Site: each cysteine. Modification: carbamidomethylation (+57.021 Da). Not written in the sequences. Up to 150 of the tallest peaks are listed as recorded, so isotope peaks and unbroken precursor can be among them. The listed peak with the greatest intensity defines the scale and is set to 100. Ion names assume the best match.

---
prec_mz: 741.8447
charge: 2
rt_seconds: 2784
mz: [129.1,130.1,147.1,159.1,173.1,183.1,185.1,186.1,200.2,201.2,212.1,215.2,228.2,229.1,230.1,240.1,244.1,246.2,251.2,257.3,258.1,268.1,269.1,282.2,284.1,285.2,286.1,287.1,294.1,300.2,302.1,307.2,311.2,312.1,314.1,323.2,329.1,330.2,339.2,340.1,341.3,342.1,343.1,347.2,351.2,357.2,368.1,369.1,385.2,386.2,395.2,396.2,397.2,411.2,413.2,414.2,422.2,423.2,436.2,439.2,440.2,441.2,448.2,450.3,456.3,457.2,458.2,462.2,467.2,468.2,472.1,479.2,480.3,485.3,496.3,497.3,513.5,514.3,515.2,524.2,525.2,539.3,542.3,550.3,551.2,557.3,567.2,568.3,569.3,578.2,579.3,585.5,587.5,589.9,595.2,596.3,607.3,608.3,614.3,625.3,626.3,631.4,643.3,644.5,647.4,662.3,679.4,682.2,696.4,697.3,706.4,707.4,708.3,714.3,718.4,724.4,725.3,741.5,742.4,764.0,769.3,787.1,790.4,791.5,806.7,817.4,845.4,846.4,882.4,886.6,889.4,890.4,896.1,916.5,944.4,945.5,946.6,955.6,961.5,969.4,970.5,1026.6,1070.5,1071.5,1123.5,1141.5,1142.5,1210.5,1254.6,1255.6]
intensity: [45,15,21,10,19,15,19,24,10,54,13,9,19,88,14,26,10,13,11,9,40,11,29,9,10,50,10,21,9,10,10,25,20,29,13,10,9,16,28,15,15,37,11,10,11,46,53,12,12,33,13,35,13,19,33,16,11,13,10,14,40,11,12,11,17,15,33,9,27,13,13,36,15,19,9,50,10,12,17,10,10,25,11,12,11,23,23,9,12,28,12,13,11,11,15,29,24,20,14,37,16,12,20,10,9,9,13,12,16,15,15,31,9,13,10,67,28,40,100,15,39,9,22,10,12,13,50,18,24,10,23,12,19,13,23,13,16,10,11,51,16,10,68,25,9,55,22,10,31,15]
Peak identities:
129.1: y1-H2O
147.1: y1
201.2: a2
229.1: b2
307.2: y2
342.1: b3
385.2: y6^2 or a4
395.2: b4-H2O
413.2: b4
436.2: y3
496.3: b5-H2O
514.3: b5
567.2: y4
568.3: y4 iso1
682.2: y5
696.4: b7-H2O
714.3: b7
769.3: y6
882.4: y7
916.5: b9
969.4: y8
970.5: y8 iso1
1070.5: y9
1071.5: y9 iso1
1123.5: y10-H2O
1141.5: y10
1142.5: y10 iso1
1254.6: y11
1255.6: y11 iso1
Shortlist: {"VELATSLSDMECK": "99%"}
Mods: only the fixed ones
Monoisotopic mass: 1481.6742 Da
Backbone bonds with an ion: 11 of 12
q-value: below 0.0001
Protein: Xin actin-binding repeat-containing protein 2 (XIRP2, A4UGR9)
Location: 2269-2281
Order taken from the database: V1-E2

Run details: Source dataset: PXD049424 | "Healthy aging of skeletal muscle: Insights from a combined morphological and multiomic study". Source organism: Homo sapiens. Conditions of this sample: material: skeletal muscle biopsy; clinical group: healthy (no neuromuscular disorder); extract: whole tissue protein lysate, tryptic digest. The proteins had been digested by trypsin. The peptide ions were fragmented by HCD; the mass spectrometer was Orbitrap Fusion Lumos. Low-resolution MS/MS; allow 0.5 m/z on fragment masses.